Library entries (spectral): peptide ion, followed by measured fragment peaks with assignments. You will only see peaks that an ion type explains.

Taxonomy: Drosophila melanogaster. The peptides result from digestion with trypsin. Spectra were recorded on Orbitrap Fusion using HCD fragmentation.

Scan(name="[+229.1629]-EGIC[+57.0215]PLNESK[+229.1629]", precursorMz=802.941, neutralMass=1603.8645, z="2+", mz=np.array([230.170, 916.527, 689.347, 376.275, 501.323, 416.234, 529.318, 359.212, 661.352, 706.393, 1076.558, 592.350, 463.307, 1142.568, 331.218, 1246.665, 819.479, 793.932, 454.228]), rel=np.array([100, 42, 39, 26, 25, 25, 22, 21, 20, 19, 18, 18, 16, 13, 11, 9, 8, 7, 6]), label=["whole tag", "y6", "b4", "y1", "a3", "b2", "b3", "b1", "a4", "y4", "y7", "y3", "y2", "b8", "a1", "y9", "y5", "p-H2O++", "int. PLNE"])
Estimated confidence: 99%

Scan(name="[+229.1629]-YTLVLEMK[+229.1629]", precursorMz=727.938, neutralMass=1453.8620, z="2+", mz=np.array([230.170, 607.364, 706.432, 376.275, 494.281, 948.554, 507.316, 393.233, 848.510, 749.443, 636.360, 819.519, 1062.639, 466.287, 365.239, 136.076, 589.353, 579.371, 1079.605, 961.601]), rel=np.array([100, 56, 54, 43, 38, 38, 35, 32, 27, 26, 25, 23, 18, 17, 15, 15, 11, 11, 10, 10]), label=["whole tag", "b3", "b4", "y1", "b2", "b6", "y2", "b1", "y5", "y4", "y3", "b5", "y7", "a2", "a1", "imm. Y", "b3-H2O", "a3", "b7", "y6"])
Estimated confidence: 99%

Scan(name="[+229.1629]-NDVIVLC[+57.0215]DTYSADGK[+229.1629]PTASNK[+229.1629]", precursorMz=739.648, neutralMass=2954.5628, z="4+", mz=np.array([671.392, 770.460, 230.170, 558.308, 136.076, 459.239, 630.887, 883.544, 767.436, 846.488, 133.043, 376.275, 688.394, 849.468, 577.351, 648.387, 377.112, 276.065, 848.968, 724.420, 359.102, 274.122, 530.314, 415.288, 723.919, 601.348, 749.435]), rel=np.array([100, 94, 82, 70, 53, 46, 40, 39, 38, 36, 24, 20, 19, 18, 16, 16, 15, 14, 13, 13, 11, 11, 11, 10, 8, 7, 6]), label=["b4", "b5", "whole tag", "b3", "imm. Y", "b2", "y8++", "b6", "y11++", "y6", "imm. C(cam)", "y1", "y9++", "y12++ M+1", "y3", "y4", "int. C[+57.0215]DT", "int. C[+57.0215]D", "y12++", "y10++ M+1", "int. C[+57.0215]DT-H2O", "int. LC[+57.0215]", "a3", "int. GK[+229.1629]", "y10++", "int. ADGK[+229.1629]", "y5"])
Estimated confidence: 99%